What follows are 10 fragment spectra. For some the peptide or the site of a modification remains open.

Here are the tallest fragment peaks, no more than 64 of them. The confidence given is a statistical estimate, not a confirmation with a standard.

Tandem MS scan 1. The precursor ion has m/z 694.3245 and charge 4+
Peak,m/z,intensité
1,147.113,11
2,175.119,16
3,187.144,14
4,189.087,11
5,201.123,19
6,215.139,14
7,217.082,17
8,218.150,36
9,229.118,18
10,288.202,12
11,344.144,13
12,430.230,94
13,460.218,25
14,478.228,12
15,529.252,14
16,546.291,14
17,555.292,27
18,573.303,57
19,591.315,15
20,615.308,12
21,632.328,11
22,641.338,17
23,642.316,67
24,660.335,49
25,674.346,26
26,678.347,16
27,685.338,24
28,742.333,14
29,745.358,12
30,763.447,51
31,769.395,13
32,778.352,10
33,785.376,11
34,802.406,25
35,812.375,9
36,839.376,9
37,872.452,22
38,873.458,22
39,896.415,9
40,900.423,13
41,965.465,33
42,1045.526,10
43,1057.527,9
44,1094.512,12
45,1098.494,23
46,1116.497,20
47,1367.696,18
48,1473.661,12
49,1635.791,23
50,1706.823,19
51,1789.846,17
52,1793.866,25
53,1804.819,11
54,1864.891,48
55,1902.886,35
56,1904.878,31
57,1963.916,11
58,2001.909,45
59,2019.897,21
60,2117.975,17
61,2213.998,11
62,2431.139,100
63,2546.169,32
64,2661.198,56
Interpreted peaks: none
Peptide candidates: no peptide assigned

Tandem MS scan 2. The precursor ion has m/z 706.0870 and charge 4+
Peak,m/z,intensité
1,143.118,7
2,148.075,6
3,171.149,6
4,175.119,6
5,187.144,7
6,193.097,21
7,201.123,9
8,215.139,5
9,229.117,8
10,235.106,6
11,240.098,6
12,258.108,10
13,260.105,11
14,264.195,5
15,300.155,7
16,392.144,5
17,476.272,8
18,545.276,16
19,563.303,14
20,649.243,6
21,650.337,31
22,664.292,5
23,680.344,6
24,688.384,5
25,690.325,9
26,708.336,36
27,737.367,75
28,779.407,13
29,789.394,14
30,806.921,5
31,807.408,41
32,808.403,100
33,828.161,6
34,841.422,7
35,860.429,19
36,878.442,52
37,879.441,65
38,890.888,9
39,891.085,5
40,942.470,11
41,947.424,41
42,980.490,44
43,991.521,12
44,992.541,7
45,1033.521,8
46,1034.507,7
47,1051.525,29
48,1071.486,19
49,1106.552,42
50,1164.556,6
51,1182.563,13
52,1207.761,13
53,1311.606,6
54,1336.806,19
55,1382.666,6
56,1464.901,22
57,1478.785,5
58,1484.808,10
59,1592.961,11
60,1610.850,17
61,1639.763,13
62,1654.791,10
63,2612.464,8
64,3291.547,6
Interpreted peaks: 476.272 y_4, 563.303 y_5, 650.337 y_6, 737.367 y_7, 808.403 y_8, 879.441 y_9, 980.490 y_10, 1051.525 y_11, 1182.563 y_12, 1311.606 y_13, 545.276 b_4, 708.336 b_5, 807.408 b_6, 878.442 b_7, 991.521 b_8, 1106.552 b_9, 1382.666 b_11, 1639.763 b_13, 1033.521 y_11-H2O, 1034.507 y_11-NH3, 1164.556 y_12-H2O, 690.325 b_5-H2O, 789.394 b_6-H2O, 860.429 b_7-H2O, 680.344 a_5, 779.407 a_6, 201.123 internal SL, 229.117 internal LD, 240.098 internal EQ-H2O, 258.108 internal EQ, 300.155 internal ALD, 392.144 internal DFE
Peptide candidates:
1. EK(+14.02)LC(+57.02)YVALDFEQEMATAASSSSLEK 0.75
2. E(+14.02)KLC(+57.02)YVALDFEQEMATAASSSSLEK 0.15
These differ only in where the modification sits.

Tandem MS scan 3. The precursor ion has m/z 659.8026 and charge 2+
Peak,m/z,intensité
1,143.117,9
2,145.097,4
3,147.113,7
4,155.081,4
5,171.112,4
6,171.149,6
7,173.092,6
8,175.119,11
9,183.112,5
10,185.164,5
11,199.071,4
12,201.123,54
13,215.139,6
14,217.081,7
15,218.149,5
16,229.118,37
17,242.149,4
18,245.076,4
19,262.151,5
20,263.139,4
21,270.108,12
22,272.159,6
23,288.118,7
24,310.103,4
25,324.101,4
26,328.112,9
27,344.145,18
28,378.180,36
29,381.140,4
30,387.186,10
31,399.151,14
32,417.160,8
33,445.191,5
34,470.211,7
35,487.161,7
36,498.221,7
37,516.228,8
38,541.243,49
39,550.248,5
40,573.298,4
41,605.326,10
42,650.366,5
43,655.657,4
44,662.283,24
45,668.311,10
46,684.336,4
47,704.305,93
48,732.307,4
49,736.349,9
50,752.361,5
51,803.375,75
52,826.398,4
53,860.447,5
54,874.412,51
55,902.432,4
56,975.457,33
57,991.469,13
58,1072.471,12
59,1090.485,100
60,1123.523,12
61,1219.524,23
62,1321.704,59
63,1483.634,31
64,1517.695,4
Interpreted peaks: none
Peptide candidates: none found

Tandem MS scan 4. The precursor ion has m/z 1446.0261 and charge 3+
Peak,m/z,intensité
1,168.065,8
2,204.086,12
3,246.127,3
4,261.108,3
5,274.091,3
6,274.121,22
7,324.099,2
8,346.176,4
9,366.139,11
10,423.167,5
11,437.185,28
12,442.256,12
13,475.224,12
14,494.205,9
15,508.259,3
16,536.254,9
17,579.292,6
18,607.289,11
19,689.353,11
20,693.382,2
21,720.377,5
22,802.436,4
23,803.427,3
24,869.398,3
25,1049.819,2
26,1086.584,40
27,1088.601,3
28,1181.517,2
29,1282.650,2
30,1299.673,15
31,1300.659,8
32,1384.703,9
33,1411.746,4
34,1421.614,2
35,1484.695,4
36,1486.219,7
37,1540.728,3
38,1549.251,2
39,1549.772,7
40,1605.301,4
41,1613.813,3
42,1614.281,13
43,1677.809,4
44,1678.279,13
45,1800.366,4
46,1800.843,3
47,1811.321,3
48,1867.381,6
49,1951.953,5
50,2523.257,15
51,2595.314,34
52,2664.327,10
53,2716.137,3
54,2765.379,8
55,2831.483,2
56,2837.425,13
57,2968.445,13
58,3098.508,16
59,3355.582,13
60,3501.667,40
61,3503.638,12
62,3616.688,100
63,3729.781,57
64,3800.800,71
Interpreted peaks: none
Peptide candidates: none found

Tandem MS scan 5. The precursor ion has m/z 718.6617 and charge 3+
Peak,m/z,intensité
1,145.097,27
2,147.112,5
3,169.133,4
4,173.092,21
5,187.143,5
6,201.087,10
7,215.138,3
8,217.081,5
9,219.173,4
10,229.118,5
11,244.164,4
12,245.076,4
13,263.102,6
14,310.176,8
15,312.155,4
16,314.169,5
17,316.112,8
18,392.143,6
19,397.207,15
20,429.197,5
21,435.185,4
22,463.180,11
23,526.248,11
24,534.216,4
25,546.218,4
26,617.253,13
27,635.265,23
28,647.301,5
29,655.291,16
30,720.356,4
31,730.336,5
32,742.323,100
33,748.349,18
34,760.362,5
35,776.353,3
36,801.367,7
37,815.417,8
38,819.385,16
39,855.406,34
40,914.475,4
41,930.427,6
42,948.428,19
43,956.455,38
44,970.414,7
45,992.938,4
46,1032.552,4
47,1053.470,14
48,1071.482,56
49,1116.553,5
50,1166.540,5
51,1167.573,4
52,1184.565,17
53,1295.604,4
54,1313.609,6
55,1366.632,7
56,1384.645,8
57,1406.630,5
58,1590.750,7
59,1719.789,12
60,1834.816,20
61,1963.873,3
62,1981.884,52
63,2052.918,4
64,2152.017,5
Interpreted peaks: none
Peptide candidates: no peptide assigned

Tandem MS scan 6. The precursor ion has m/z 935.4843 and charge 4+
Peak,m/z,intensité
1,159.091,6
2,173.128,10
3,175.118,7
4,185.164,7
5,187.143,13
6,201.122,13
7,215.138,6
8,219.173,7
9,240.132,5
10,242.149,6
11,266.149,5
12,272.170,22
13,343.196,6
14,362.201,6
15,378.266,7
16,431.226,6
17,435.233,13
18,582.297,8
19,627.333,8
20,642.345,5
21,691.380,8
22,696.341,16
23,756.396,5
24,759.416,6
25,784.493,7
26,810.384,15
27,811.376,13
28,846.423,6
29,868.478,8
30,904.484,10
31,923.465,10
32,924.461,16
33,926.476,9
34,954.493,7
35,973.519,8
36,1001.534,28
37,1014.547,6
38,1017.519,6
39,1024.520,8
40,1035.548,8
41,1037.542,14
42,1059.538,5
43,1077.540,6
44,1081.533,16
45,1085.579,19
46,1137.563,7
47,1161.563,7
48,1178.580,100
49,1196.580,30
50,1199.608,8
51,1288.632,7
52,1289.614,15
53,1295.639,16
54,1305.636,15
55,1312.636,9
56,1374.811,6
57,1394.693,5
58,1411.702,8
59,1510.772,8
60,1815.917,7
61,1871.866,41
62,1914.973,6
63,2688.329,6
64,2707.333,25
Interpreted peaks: 175.118 y_1, 272.170 y_2, 435.233 y_3, 582.297 y_4, 696.341 y_5, 810.384 y_6, 923.465 y_7, 1196.580 y_9, 1295.639 y_10, 201.122 b_2, 343.196 b_4, 2688.329 y_24-H2O, 173.128 a_2, 240.132 internal AAP, 242.149 internal VAA, 431.226 internal PSVF, 691.380 internal PSVFIF
Peptide candidates:
1. TVAAPSVFIFPPSDEQLK(+14.02)SGTASVVC(+57.02)LLNNFYPR 0.25
2. TVAAPSVFIFPPSDE(+14.02)QLKSGTASVVC(+57.02)LLNNFYPR 0.05
These differ only in where the modification sits.

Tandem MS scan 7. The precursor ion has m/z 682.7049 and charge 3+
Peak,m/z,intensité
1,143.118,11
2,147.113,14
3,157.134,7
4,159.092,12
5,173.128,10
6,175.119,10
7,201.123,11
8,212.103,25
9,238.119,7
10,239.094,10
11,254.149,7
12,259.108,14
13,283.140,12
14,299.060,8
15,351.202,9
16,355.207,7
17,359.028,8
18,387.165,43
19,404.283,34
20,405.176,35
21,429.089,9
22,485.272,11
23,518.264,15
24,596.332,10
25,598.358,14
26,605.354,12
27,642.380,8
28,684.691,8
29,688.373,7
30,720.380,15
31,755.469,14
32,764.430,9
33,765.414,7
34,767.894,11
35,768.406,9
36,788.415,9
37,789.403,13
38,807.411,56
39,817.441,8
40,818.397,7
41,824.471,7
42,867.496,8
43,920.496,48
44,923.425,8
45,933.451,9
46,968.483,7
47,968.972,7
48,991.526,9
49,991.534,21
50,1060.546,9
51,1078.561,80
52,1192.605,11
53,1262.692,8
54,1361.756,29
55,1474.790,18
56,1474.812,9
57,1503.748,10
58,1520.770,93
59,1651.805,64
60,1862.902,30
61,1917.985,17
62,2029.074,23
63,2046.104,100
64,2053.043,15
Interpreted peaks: none
Peptide candidates: unknown

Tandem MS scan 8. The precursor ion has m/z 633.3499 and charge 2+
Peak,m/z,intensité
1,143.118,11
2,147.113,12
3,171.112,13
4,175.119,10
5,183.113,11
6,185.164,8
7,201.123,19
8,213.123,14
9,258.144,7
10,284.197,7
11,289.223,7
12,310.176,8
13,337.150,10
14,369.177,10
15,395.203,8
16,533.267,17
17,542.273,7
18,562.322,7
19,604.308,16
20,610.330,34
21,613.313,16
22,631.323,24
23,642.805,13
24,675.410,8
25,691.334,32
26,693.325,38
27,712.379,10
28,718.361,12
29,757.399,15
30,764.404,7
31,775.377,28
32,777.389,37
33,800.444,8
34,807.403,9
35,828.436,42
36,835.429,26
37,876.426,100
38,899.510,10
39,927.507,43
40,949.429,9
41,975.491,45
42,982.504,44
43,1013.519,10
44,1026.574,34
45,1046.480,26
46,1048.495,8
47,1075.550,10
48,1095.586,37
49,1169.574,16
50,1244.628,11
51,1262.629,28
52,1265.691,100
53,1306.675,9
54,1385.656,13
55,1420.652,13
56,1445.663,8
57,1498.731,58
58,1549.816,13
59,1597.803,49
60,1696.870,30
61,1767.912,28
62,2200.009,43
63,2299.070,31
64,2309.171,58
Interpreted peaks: none
Peptide candidates: no peptide assigned

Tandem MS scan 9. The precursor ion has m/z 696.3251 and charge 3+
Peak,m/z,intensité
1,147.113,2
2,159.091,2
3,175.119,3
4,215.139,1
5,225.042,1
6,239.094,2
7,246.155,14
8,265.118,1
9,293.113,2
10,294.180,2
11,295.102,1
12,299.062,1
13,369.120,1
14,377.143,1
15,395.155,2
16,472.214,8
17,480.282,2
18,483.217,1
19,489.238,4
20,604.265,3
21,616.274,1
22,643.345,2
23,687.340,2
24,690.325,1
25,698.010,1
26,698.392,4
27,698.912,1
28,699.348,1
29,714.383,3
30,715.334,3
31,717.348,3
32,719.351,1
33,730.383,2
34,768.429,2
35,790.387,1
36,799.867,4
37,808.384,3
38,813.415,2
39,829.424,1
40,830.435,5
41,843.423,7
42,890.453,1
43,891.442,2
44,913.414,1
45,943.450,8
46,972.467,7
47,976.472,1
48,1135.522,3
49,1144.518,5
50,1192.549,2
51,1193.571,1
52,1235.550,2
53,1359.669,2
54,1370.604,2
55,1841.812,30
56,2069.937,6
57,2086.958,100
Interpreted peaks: 175.119 y_1, 246.155 y_2, 489.238 y_4, 604.265 y_5, 717.348 y_6, 830.435 y_7, 1144.518 y_9, 808.384 y_14++, 472.214 b_4, 265.118 b_5++, 616.274 b_6, 715.334 b_7, 943.450 b_9, 1370.604 b_12, 799.867 b_14++, 1841.812 b_16, 699.348 y_6-H2O, 813.415 y_7-NH3, 687.340 a_7, 690.325 prec-H2O+++, 2086.958 prec
Peptide candidates:
1. RAEDGSVIDYELIDQDAR + a sodium ion in place of a proton (+21.982 Da) (site open) 0.90

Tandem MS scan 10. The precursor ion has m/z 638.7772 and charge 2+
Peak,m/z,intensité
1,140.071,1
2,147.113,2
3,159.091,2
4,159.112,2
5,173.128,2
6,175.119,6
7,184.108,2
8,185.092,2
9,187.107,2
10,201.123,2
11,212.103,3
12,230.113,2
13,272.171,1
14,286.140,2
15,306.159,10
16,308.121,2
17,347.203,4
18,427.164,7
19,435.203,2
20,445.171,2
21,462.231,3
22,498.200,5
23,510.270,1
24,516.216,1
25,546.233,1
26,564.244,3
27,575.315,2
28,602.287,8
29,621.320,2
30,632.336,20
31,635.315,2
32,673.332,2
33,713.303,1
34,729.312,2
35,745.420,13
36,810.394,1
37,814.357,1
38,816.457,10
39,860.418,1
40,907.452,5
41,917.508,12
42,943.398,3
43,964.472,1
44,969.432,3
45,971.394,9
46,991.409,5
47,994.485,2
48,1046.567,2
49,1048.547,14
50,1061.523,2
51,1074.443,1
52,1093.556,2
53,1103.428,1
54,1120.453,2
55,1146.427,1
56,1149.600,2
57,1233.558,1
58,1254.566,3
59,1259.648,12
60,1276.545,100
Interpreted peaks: 175.119 y_1, 306.159 y_2, 435.203 y_3, 564.244 y_4, 991.409 y_7, 286.140 b_3, 713.303 b_6, 971.394 b_8, 546.233 y_4-H2O, 1146.427 y_9-NH3, 943.398 a_8, 1276.545 prec
Peptide candidates:
1. LGDLYEEEMR and a sodium ion in place of a proton (+21.982 Da), position not fixed by the fragments 0.40

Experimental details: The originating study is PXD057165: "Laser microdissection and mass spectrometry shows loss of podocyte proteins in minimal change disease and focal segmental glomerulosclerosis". The sample was sourced from Homo sapiens. Recorded for this sample: material: kidney glomeruli (laser-microdissected, FFPE biopsy); clinical group: membranous nephropathy. Proteins were subjected to digestion with trypsin. MS used: Q Exactive.